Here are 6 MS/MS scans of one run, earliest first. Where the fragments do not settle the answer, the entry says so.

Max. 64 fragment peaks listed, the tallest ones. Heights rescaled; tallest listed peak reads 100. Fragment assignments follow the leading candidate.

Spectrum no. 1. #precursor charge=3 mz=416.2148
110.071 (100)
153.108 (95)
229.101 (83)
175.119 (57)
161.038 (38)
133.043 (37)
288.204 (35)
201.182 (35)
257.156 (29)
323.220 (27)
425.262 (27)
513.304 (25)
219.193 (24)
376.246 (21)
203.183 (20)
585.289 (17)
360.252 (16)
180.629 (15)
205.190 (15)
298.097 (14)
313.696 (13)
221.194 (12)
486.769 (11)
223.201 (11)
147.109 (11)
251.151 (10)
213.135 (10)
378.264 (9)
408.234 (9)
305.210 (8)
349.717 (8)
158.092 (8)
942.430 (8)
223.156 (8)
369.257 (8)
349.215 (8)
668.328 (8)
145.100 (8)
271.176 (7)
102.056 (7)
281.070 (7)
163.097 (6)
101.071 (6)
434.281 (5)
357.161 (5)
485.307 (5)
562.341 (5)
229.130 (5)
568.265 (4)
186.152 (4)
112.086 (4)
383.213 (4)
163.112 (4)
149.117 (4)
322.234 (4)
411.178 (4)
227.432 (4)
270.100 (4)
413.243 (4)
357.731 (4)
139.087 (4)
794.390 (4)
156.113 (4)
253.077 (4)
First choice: none found

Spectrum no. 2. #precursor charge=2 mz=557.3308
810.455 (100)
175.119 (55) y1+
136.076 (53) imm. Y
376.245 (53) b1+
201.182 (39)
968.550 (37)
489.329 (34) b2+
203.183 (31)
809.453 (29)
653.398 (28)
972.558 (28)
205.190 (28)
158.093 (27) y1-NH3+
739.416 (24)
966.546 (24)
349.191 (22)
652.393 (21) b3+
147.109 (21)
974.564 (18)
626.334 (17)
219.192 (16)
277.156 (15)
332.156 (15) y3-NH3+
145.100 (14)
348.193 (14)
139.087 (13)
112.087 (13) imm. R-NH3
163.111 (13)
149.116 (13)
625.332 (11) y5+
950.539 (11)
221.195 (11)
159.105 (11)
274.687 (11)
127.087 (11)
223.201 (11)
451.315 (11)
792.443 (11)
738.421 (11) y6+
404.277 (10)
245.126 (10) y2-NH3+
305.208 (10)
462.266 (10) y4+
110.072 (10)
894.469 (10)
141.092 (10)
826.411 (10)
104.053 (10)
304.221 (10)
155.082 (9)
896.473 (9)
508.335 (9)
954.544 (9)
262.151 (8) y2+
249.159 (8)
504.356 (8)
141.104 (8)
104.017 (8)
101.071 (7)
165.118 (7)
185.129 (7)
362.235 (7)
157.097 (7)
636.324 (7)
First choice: (itraq8)-ALYISSR
Estimated confidence: 0.50

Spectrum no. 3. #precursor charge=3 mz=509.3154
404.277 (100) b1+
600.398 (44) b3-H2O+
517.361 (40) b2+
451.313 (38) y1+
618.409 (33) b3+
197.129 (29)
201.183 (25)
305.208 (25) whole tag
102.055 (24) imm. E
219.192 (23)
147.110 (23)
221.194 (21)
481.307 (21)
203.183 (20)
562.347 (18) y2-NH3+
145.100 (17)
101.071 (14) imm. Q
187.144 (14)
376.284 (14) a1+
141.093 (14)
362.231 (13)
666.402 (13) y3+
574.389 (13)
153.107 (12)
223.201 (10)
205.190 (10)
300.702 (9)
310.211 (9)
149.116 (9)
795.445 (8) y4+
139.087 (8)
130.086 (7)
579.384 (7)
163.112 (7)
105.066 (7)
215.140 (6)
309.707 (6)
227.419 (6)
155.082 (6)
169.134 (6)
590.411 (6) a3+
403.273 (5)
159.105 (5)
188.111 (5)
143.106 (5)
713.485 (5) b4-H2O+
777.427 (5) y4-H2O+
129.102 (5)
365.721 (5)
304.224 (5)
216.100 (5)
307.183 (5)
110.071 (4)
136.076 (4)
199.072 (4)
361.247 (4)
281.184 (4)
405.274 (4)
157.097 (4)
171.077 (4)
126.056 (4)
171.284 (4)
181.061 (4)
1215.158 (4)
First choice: (itraq8)-VITIESQK(itraq8)
Estimated confidence: 0.98
Elemental formula: C54[13C]14H120N16[15N]2O20; Monoisotopic mass: 1524.9337 Da

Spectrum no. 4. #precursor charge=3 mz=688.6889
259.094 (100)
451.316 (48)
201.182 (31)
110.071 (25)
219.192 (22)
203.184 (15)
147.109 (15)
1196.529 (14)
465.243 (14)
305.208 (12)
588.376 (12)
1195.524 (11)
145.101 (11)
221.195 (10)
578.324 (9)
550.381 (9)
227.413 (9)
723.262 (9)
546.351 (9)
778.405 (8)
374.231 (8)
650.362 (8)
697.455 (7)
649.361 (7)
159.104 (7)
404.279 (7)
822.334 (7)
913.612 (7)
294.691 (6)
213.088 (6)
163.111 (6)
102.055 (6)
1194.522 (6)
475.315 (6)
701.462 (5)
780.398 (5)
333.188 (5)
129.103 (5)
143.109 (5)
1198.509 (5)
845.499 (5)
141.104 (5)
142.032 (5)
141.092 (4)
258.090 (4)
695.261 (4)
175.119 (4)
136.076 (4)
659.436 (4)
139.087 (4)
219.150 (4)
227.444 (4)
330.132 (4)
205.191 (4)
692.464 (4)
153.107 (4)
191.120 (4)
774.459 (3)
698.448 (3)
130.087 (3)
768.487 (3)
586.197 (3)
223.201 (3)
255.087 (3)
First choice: none found

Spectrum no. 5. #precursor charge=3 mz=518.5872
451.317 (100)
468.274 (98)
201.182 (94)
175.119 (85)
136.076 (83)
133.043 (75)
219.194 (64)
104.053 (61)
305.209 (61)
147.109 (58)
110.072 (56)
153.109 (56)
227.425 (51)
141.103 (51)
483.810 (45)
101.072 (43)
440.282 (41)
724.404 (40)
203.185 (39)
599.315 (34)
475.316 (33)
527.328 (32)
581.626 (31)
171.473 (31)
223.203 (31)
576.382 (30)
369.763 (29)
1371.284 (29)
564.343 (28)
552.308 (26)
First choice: unassigned

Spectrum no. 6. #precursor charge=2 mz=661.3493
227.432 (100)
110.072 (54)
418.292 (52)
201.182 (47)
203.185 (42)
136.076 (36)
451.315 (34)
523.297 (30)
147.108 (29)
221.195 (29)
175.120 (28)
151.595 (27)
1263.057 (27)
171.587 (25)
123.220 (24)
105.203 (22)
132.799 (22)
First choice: unknown

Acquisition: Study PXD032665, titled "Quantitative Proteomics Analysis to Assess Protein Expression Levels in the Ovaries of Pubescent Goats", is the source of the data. Sample: Capra hircus. Conditions of this sample: strain: Anhui white goat; material: ovary; itraq mix: prepubertal and pubertal ovaries. Proteins were subjected to digestion with trypsin. For these measurements the instrument was Q Exactive HF.